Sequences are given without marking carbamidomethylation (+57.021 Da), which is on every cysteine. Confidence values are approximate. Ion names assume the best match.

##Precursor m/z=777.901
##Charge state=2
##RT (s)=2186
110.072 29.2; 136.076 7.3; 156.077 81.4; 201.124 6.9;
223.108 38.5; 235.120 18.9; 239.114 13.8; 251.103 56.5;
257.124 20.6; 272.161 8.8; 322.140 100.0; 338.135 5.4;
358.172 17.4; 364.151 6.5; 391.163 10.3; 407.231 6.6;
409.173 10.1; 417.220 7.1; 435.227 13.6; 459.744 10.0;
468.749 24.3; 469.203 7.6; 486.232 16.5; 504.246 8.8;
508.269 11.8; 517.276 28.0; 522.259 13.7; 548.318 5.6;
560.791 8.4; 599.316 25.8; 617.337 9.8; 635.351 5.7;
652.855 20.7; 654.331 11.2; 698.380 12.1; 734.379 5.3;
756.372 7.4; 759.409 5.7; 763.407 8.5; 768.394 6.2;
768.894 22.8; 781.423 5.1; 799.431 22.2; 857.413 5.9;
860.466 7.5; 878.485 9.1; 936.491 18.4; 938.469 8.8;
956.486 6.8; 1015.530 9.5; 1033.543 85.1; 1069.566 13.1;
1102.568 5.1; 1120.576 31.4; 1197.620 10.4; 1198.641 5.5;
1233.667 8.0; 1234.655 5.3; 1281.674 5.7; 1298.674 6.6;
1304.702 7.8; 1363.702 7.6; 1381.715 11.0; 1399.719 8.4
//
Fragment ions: y1 at 156.077 | y2 at 257.124 | y3 at 358.172 | y4 at 486.232 | y5 at 599.316 | y6 at 698.380 | y7 at 799.431 | y8 at 936.491 | y8^2 at 468.749 | y9 at 1033.543 | y9^2 at 517.276 | y10 at 1120.576 | y10^2 at 560.791 | y11 at 1233.667 | y11^2 at 617.337 | y12 at 1304.702 | y12^2 at 652.855 | y13^2 at 734.379 | b2 at 251.103 | b3 at 322.140 | b4 at 435.227 | b5 at 522.259 | b7 at 756.372 | b8 at 857.413 | b9 at 956.486 | b10 at 1069.566 | b11 at 1197.620 | b12 at 1298.674 | b13 at 1399.719 | y2-H2O at 239.114 | y4-NH3 at 469.203 | y7-H2O at 781.423 | y8-H2O^2 at 459.744 | y9-H2O at 1015.530 | y9-H2O^2 at 508.269 | y10-H2O at 1102.568 | b4-H2O at 417.220 | b5-H2O at 504.246 | b9-H2O at 938.469 | b13-H2O at 1381.715 | a2 at 223.108 | a4 at 407.231 | prec-H2O^2 at 768.894 | int LS at 201.124 | int PH at 235.120 | int ALS at 272.161 | int PHTVI at 548.318 | H immonium at 110.072 | Y immonium at 136.076
Call: SYALSPHTVIQTTH, probability 99%
Formula: C69H107N19O22; Explained intensity: 89%; Protein match: Ataxin-1 (ATXN1, P54253); Protein positions: 425-438; Measured neutral mass: 1553.787 Da; Order not shown by the fragments: none

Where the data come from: This one is from Homo sapiens. Note that fragmentation was by HCD.